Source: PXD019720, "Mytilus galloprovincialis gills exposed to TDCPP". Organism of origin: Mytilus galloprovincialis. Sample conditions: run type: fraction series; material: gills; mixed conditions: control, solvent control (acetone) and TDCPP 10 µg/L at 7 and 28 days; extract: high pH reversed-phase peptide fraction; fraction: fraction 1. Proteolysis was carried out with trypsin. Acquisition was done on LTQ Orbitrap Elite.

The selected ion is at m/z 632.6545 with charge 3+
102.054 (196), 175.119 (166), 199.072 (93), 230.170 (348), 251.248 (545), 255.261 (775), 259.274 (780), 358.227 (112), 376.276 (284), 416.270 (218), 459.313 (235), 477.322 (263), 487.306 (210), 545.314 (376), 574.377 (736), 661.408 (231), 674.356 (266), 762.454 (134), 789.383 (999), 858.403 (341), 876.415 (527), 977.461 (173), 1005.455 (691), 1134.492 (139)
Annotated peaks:
ion	m/z
y1 +K(tmt)	376.276
y2 +T	477.322
y3 +P	574.377
y4 +S	661.408
y5 +T	762.454
b2 +(tmt)-SV	416.270
b3 +E	545.314
b4 +E	674.356
b5 +D	789.383
b6 +S	876.415
b7 +E	1005.455
b8 +E	1134.492
y2-H2O	459.313
b6-H2O	858.403
a7	977.461
imm(E)	102.054
cleaved tag	230.170
Proposed sequence: (tmt)-SVEEDSEETSPTK(tmt)
ID confidence: 99%
Elemental formula: C73[13C]8H132N16[15N]2O33
Monoisotopic mass: 1894.9413 Da
Precursor error: +0.2 ppm
Matched intensity: 70%
Precursor neutral mass: 1894.942 Da